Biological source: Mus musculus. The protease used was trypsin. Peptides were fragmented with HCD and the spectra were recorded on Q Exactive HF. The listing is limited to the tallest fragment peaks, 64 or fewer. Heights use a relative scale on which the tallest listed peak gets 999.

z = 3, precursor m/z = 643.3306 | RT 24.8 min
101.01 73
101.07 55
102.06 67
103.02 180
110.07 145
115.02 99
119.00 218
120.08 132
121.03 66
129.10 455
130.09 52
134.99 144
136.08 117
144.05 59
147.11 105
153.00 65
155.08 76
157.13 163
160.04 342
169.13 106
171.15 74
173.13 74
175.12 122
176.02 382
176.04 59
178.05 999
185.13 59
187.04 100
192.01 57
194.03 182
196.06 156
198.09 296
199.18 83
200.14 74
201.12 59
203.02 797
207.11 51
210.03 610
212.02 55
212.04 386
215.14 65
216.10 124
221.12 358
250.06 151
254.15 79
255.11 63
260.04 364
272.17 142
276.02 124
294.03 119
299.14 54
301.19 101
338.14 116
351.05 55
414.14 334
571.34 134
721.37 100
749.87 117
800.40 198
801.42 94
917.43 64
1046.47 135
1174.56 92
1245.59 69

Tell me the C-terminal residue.
R, that is, arginine.

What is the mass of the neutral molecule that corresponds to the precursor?
The expression (m/z − 1.00728) × 3 evaluates to 1926.970 Da.

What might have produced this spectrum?
GSAITGPVAKEC(+57.02)ADLWPR
Assignment confidence: high, 99%

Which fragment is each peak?
102.06 is immonium E, 175.12 is y1, 198.09 is b3-H2O, 216.10 is b3, 221.12 is y3-NH3^2, 272.17 is y2, 571.34 is y4, 721.37 is y12^2, 749.87 is y13^2, 800.40 is y14^2, 917.43 is y7, 1046.47 is y8, 1174.56 is y9, 1245.59 is y10

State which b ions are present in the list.
b3.

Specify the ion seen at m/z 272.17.
The annotation at m/z 272.17 is y2, which stands for the last 2 residues (PR), charge 1+.

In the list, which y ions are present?
y1, y2, y4, y7, y8, y9, y10, y12, y13 and y14.